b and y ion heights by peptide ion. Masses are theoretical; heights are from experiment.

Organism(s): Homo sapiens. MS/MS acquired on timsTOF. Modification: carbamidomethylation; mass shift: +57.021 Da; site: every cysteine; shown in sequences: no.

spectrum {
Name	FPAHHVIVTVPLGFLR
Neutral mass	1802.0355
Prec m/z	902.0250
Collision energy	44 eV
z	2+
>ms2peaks
316.166: 37 = b3
590.283: 27 = b5
689.352: 100 = b6
702.430: 69 = y6
901.504: 31 = b8
902.546: 89 = y8
1114.698: 44 = y10
1311.757: 58 = b12
}

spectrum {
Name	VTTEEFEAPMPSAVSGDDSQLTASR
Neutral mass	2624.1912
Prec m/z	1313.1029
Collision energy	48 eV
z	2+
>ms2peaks
434.236: 60 = y4
707.325: 60 = b6
762.410: 96 = y7
836.367: 100 = b7
907.404: 40 = b8
1135.498: 93 = b10
1136.518: 81 = y11
1232.550: 54 = b11
1490.708: 54 = y15
}

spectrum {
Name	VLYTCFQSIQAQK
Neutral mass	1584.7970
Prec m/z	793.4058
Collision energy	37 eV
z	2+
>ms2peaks
213.160: 100 = b2
275.171: 52 = y2
346.208: 68 = y3
376.223: 42 = b3
474.267: 50 = y4
477.271: 40 = b4
587.351: 60 = y5
637.301: 33 = b5
674.383: 58 = y6
784.370: 68 = b6
802.442: 38 = y7
912.428: 27 = b7
949.510: 66 = y8
999.460: 19 = b8
1109.541: 72 = y9
1112.545: 32 = b9
1210.589: 56 = y10
1311.640: 59 = b11
1373.652: 14 = y11
1439.699: 20 = b12
}

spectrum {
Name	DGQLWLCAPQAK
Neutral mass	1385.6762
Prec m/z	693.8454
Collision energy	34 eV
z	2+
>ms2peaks
218.150: 59 = y2
301.114: 91 = b3
346.208: 75 = y3
414.198: 63 = b4
443.261: 95 = y4
514.298: 80 = y5
600.278: 81 = b5
674.329: 100 = y6
713.362: 28 = b6
787.413: 54 = y7
944.429: 34 = b8
973.492: 76 = y8
1086.576: 71 = y9
1169.541: 26 = b10
1240.578: 38 = b11
}

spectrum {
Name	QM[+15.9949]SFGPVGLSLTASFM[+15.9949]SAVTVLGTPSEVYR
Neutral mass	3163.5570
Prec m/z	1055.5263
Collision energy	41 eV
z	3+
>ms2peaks
327.166: 100 = y5^2
566.293: 37 = y4
653.325: 33 = y5
1016.506: 50 = y19^2
1021.531: 18 = y9
1133.566: 30 = b11
1392.683: 43 = b14
}

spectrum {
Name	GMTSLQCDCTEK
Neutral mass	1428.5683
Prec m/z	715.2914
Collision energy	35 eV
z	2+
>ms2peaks
290.117: 60 = b3
377.149: 48 = b4
377.203: 45 = y3
490.233: 39 = b5
537.234: 48 = y4
618.292: 55 = b6
652.261: 68 = y5
778.322: 35 = b7
812.291: 75 = y6
940.350: 100 = y7
1053.434: 56 = y8
1140.466: 67 = y9
1154.427: 28 = b10
1241.514: 43 = y10
1283.470: 86 = b11
}